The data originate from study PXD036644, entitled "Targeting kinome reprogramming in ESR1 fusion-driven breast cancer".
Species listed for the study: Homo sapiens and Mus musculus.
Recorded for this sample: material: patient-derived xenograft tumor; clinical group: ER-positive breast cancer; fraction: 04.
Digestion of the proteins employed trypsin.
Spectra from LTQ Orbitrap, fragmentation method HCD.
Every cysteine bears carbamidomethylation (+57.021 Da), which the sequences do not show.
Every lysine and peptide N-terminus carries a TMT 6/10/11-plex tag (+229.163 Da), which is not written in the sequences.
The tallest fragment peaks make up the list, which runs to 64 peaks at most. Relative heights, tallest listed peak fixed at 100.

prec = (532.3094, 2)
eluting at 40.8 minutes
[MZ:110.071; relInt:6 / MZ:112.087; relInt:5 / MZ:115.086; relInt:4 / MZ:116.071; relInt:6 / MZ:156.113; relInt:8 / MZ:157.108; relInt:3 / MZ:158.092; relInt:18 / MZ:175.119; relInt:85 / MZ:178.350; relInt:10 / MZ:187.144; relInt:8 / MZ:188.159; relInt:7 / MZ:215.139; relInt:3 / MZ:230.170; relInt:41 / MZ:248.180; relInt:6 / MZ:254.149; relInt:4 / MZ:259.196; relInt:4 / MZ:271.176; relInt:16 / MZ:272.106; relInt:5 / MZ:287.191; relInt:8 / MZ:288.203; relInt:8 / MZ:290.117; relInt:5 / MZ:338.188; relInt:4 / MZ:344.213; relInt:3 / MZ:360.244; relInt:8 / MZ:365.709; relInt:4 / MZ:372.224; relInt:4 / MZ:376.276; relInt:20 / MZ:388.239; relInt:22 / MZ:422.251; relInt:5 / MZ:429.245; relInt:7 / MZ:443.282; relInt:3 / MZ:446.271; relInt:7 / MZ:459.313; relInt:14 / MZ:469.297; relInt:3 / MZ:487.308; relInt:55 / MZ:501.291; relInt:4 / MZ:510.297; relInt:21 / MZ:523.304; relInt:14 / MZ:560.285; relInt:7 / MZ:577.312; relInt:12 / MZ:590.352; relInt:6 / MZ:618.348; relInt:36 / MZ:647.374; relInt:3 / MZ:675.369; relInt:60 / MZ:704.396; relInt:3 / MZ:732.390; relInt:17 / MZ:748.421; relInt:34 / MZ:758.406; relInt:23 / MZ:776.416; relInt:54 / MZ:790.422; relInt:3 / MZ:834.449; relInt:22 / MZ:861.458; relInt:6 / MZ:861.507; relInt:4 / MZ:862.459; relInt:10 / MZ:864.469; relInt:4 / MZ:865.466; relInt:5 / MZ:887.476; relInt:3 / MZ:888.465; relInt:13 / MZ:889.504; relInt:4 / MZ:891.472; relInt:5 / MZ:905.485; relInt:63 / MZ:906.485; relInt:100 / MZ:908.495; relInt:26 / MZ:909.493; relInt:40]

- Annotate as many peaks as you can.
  {"y1 +R": 175.119, "y2 +L": 288.203, "y4 +GT": 446.271, "y5 +M": 577.312, "b1 +G": 287.191, "b2 +T": 388.239, "b3 +V": 487.308, "b4 +M": 618.348, "b5 +G": 675.369, "b6 +T": 776.416, "b7 +L": 889.504, "y1-H2O": 157.108, "y1-NH3": 158.092, "y2-NH3": 271.176, "y3-NH3": 372.224, "y4-NH3": 429.245, "y5-NH3": 560.285, "b3-H2O": 469.297, "b6-H2O": 758.406, "a1": 259.196, "a2": 360.244, "a3": 459.313, "a4": 590.352, "a5": 647.374, "a6": 748.421, "a7": 861.507, "precursor-H2O^2+": 523.304, "int. TL-CO": 187.144, "int. TL": 215.139, "int. MGT-H2O": 272.106, "int. MGT": 290.117, "Imm-R-NH3": 112.087, "whole tag": 230.170}

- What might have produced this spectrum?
  GTVMGTLR
Probability correct: 0.99
Other candidates: nothing close